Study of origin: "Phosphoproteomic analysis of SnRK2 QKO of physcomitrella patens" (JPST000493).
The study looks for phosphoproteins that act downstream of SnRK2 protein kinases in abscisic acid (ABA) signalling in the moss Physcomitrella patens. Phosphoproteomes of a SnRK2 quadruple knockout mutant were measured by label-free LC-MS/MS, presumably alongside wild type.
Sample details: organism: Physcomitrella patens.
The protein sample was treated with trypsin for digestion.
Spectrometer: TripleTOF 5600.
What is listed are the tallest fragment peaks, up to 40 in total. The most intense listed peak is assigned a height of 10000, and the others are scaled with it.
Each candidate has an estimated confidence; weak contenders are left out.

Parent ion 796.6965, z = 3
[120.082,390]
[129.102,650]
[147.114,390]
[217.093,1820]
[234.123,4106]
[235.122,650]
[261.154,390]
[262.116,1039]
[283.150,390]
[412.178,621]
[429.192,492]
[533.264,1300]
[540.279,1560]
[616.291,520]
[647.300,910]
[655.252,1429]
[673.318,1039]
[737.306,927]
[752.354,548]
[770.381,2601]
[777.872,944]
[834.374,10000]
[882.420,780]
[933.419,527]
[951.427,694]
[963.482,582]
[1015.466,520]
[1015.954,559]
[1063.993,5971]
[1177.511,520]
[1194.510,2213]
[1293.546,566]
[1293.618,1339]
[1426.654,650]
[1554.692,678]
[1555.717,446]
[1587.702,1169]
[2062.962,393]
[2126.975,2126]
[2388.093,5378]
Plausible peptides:
1. NFPGAGEKPPTDEDVPGM(ox)SGGAGGK, 0.90
Monoisotopic mass: 2387.0700 Da; Precursor error: -1.0 ppm; Share of listed intensity explained: 66%; Measured neutral mass: 2387.068 Da; Residues the ladder does not order: N1-F2, G4-A5, G6-K8, P9-D12, E13-V15, P16-M18, S19-A22
Interpreted peaks:
y1: 147.114
y3: 261.154
y7: 533.264
y10: 834.374
y13: 1177.511
y17: 1587.702
y20(2+): 951.427
y22(2+): 1015.466
y23: 2126.975
y23(2+): 1063.993
b2: 262.116
b15: 1554.692
b15(2+): 777.872
y1-H2O: 129.102
y10-CH4SO: 770.381
y16-NH3(2+): 737.306
y23-CH4SO: 2062.962
a2: 234.123
PGAGE internal: 412.178
PGAGEK internal: 540.279
PPTDED internal: 655.252
Imm-F: 120.082